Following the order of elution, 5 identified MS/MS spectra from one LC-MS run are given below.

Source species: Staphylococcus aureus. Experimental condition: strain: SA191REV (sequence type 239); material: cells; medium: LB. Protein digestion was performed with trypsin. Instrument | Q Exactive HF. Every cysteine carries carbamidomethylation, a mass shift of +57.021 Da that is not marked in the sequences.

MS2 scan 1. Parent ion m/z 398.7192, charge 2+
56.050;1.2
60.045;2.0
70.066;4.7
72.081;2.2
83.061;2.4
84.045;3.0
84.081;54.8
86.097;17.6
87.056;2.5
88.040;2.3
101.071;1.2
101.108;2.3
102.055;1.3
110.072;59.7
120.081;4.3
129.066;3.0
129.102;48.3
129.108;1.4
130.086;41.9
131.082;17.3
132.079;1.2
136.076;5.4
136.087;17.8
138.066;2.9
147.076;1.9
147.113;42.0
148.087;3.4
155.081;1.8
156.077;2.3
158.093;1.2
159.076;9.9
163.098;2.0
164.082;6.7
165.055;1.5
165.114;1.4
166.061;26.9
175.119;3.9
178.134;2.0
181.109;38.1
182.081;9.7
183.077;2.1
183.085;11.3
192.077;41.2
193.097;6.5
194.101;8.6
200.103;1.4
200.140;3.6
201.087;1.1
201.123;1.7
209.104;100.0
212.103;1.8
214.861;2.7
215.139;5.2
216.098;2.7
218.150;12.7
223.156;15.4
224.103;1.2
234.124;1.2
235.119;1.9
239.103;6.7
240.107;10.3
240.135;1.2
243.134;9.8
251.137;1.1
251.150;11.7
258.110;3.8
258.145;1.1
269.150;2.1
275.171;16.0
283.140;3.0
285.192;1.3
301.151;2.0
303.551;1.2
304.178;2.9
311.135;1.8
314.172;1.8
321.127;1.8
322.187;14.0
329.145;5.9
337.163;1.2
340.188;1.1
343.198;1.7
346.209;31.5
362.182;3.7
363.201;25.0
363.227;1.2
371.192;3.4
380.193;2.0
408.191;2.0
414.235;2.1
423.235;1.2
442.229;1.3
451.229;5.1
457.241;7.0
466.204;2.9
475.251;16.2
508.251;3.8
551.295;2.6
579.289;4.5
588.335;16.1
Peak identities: {"y1 +K": 147.113, "y2 +A": 218.150, "y3 +G": 275.171, "y4 +A": 346.209, "y5 +E": 475.251, "y6 +I": 588.335, "y7(2+) +H": 363.201, "b2 +AH": 209.104, "b3 +I": 322.187, "b4 +E": 451.229, "b6 +AG": 579.289, "y1-18": 129.102, "y1-17": 130.086, "y2-18": 200.140, "y2-17": 201.123, "y3-17": 258.145, "y5-18": 457.241, "b3-18": 304.178, "a2": 181.109, "a4": 423.235, "a6": 551.295, "int AG-28": 101.071, "int AG": 129.066, "int EA-18": 183.077, "int AGA": 200.103, "int EA": 201.087, "int IE-28": 215.139, "int HI-28": 223.156, "int IE": 243.134, "int HI": 251.150, "int EAG": 258.110, "int IEA": 314.172, "int EAGA": 329.145, "int HIE-18": 362.182, "int IEAG": 371.192, "int HIE": 380.193, "imm(E-18)": 84.045, "imm(K-17)": 84.081, "imm(L/I)": 86.097, "imm(K)": 101.108, "imm(E)": 102.055, "imm(H)": 110.072}
Call: AHIEAGAK
Confidence: confident, 99%
Not ruled out: -

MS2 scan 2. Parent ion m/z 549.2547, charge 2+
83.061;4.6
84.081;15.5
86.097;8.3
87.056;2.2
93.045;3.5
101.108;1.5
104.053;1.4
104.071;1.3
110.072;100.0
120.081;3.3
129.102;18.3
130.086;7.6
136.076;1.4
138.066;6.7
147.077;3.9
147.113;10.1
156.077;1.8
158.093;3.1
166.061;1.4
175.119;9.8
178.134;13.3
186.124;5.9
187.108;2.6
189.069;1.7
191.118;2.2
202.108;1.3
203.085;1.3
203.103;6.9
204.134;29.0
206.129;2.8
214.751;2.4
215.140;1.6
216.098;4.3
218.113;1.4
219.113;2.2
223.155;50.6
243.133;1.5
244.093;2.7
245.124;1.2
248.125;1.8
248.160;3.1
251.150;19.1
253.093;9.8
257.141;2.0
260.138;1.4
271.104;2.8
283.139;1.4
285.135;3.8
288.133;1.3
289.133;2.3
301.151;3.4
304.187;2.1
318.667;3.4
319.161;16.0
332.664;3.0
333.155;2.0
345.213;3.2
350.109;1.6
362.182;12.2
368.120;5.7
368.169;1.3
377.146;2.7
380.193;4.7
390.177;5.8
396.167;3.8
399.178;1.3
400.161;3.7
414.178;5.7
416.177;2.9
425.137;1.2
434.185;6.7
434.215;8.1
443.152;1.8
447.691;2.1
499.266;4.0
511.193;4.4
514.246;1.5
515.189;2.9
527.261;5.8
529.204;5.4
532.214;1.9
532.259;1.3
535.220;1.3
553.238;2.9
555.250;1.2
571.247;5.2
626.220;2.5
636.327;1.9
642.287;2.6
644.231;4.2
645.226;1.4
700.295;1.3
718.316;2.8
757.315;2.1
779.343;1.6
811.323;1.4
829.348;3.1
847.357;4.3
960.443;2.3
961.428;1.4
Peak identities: {"y1 +K": 147.113, "y2 +G": 204.134, "y3 +N[Deamidated]": 319.161, "y4 +D": 434.185, "y5 +H": 571.247, "y6 +F": 718.316, "y7 +E": 847.357, "y8 +I": 960.443, "b2 +HI": 251.150, "b3 +E": 380.193, "b4 +F": 527.261, "b5(2+) +H": 332.664, "b6 +D": 779.343, "b6(2+)": 390.177, "b7(2+) +N[Deamidated]": 447.691, "y1-18": 129.102, "y1-17": 130.086, "y2-18": 186.124, "y2-17": 187.108, "y3-18": 301.151, "y4-18": 416.177, "y5-18": 553.238, "y7-18": 829.348, "b3-18": 362.182, "a2": 223.155, "a4": 499.266, "int IE-28": 215.140, "int IE": 243.133, "int HD": 253.093, "int FH-28": 257.141, "int FH": 285.135, "int HDN[Deamidated]": 368.120, "int EFH-18": 396.167, "int FHD": 400.161, "int EFH": 414.178, "int FHDN[Deamidated]": 515.189, "int EFHD": 529.204, "imm(K-17)": 84.081, "imm(L/I)": 86.097, "imm(K)": 101.108, "imm(H)": 110.072, "imm(F)": 120.081}
Call: HIEFHDN[Deamidated]GK
Confidence: confident, 99%
Not ruled out: -

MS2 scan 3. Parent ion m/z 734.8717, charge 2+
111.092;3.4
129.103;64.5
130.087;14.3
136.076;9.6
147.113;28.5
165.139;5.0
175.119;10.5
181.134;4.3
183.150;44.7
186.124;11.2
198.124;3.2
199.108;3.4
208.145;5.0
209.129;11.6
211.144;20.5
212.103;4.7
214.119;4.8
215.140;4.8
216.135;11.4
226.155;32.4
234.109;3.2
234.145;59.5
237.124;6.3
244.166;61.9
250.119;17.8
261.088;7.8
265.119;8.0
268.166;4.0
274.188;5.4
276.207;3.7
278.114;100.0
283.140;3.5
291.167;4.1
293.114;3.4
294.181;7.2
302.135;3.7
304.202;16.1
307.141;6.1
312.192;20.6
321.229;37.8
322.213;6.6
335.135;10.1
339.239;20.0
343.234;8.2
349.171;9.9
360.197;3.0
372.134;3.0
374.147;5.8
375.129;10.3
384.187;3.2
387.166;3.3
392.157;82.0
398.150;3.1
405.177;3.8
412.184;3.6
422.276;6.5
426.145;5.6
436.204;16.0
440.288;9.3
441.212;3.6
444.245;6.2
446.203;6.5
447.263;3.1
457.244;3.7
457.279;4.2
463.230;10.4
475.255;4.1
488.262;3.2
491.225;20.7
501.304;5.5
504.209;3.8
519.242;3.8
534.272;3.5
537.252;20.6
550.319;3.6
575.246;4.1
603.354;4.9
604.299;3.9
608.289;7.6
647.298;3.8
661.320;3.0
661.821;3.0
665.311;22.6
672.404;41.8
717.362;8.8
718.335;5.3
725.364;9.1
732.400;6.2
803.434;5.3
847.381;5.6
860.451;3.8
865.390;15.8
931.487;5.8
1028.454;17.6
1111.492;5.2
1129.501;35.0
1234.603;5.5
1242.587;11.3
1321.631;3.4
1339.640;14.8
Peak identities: {"y1 +K": 147.113, "y2 +S": 234.145, "y3 +D": 349.171, "y4 +S": 436.204, "y5 +T": 537.252, "y6 +A": 608.289, "y7 +G": 665.311, "y9 +EA": 865.390, "y10 +Y": 1028.454, "y11 +T": 1129.501, "y12 +I": 1242.587, "y13 +P": 1339.640, "b2 +KP": 226.155, "b3 +I": 339.239, "b4 +T": 440.288, "b5 +Y": 603.354, "b6 +E": 732.400, "b7 +A": 803.434, "b8 +G": 860.451, "b9 +A": 931.487, "b12 +TSD": 1234.603, "b13 +S": 1321.631, "b13(2+)": 661.320, "y1-18": 129.103, "y1-17": 130.087, "y2-18": 216.135, "y5-18": 519.242, "y7-18": 647.298, "y8-18": 718.335, "y9-18": 847.381, "y11-18": 1111.492, "b2-18": 208.145, "b2-17": 209.129, "b3-18": 321.229, "b3-17": 322.213, "b4-18": 422.276, "b9-18(2+)": 457.244, "parent-18(2+)": 725.364, "int PI-28": 183.150, "int PI": 211.144, "int IT": 215.140, "int TY-28": 237.124, "int TY": 265.119, "int YE": 293.114, "int PIT-18": 294.181, "int PIT": 312.192, "int PITY": 475.255, "int PITYE": 604.299, "imm(Y)": 136.076, "b13(2+)+i": 661.821}
Call: KPITYEAGATSDSK selected as M+1
Confidence: confident, 99%
Not ruled out: -

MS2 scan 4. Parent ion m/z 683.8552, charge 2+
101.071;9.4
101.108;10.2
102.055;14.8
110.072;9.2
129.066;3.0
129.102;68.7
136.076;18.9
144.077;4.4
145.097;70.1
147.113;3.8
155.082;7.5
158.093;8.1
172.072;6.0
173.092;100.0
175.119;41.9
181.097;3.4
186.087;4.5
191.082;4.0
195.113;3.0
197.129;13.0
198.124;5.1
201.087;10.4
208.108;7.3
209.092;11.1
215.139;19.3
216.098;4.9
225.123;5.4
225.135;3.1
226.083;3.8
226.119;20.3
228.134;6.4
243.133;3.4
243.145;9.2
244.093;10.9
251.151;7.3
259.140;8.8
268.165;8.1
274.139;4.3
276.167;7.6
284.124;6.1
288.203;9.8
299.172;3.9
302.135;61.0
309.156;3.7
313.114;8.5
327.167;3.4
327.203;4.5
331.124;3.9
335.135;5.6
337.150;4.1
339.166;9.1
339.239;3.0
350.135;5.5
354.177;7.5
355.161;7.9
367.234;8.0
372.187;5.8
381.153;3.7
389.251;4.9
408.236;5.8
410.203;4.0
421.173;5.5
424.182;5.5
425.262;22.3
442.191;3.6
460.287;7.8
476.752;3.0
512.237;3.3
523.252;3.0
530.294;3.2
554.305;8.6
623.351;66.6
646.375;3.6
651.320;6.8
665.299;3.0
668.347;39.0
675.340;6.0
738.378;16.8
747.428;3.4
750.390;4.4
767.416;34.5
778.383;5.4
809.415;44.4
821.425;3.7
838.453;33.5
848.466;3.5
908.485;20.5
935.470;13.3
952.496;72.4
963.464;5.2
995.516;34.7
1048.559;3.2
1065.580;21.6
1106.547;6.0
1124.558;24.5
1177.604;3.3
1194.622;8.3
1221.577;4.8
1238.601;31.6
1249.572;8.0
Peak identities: {"y1 +R": 175.119, "y2 +L": 288.203, "y3 +H": 425.262, "y4 +E": 554.305, "y5 +N": 668.347, "y6 +V": 767.416, "y7 +A": 838.453, "y8 +N": 952.496, "y8(2+)": 476.752, "y9 +I": 1065.580, "y10 +E": 1194.622, "b2 +TA": 173.092, "b3 +E": 302.135, "y1-17": 158.093, "y3-17": 408.236, "y5-17": 651.320, "y6-17": 750.390, "y7-17": 821.425, "y8-17": 935.470, "y9-17": 1048.559, "y10-17": 1177.604, "b2-18": 155.082, "b3-18": 284.124, "b5-17": 512.237, "a2": 145.097, "a3": 274.139, "parent-17(2+)": 675.340, "int NA": 186.087, "int AE": 201.087, "int EI-28": 215.139, "int NE-28": 216.098, "int EI-18": 225.123, "int NE-18": 226.083, "int IN": 228.134, "int EI": 243.133, "int NE": 244.093, "int HL": 251.151, "int INA": 299.172, "int NEH": 381.153, "imm(E)": 102.055, "imm(H)": 110.072}
Call: TAEINAVNEHLR
Confidence: confident, 99%
Not ruled out: -

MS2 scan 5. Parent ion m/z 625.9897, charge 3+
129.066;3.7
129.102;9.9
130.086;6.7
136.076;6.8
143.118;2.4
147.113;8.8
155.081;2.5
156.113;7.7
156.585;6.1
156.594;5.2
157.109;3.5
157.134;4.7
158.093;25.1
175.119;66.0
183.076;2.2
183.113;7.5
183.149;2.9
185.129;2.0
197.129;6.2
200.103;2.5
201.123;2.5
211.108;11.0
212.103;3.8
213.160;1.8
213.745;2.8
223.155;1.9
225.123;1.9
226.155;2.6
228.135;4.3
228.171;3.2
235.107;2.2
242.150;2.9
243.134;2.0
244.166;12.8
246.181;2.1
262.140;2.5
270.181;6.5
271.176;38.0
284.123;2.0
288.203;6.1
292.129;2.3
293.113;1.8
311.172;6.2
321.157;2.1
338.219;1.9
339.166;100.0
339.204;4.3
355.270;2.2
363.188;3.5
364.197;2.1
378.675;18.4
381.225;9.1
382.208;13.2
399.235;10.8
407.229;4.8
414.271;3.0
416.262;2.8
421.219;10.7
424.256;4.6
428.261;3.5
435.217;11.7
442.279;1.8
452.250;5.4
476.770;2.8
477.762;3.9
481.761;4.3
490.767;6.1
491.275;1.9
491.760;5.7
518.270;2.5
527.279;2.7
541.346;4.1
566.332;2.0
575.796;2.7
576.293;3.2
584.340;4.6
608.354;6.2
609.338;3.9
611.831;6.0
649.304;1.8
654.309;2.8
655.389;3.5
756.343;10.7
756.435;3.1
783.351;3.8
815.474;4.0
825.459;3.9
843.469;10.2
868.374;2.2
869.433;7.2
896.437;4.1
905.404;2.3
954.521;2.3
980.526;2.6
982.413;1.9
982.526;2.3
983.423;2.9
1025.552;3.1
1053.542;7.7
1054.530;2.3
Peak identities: {"y1 +K": 147.113, "y2 +D": 262.140, "y3 +T": 363.188, "y5 +YQ": 654.309, "y6 +E": 783.351, "y7 +I": 896.437, "b4": 428.261, "b5 +I": 541.346, "b5(2+)": 271.176, "b6 +N": 655.389, "b7 +T": 756.435, "b8 +S": 843.469, "b9 +H": 980.526, "b9(2+)": 490.767, "b11(2+) +IE": 611.831, "y1-18": 129.102, "y1-17": 130.086, "b8-18": 825.459, "b9-18(2+)": 481.761, "a8": 815.474, "imm(Y)": 136.076}
Call: RGITINTSHIEYQTDK
Confidence: confident, 99%
Not ruled out: -